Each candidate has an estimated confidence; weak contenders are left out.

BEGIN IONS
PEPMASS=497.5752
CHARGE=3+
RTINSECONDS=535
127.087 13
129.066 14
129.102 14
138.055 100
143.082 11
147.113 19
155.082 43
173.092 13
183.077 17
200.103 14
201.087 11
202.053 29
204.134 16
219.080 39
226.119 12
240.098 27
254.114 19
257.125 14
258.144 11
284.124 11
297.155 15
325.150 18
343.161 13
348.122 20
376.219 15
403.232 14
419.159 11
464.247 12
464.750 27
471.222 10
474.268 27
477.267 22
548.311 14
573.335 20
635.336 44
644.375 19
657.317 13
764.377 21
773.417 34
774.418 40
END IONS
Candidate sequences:
* EAAAQQQESATTQK, 99%
Modified residues: none; Calculated monoisotopic mass: 1489.7009 Da; Matched intensity: 29%; Backbone bonds with an ion: 8 of 13; Protein: Rhodopsin (Rho, P15409); Location: 232-245; Order not fixed by the main ion series: E1-A2, S9-A10, T12-Q13
Annotation: 129.102 -> y1-H2O | 147.113 -> y1 | 173.092 -> a2 | 183.077 -> b2-H2O | 201.087 -> b2 | 254.114 -> b3-H2O | 258.144 -> y2-NH3 | 325.150 -> b4-H2O | 343.161 -> b4 | 376.219 -> y3 | 471.222 -> b5 | 477.267 -> y4 | 635.336 -> y6 | 764.377 -> y7

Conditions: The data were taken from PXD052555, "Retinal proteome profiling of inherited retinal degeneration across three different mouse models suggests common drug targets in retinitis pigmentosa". Organism of origin: Mus musculus. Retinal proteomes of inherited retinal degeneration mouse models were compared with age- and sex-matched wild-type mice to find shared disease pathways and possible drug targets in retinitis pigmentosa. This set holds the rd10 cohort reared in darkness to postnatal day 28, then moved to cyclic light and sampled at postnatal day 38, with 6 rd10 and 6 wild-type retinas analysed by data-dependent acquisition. Digest: trypsin. Fragmentation by HCD; spectra measured on Q Exactive.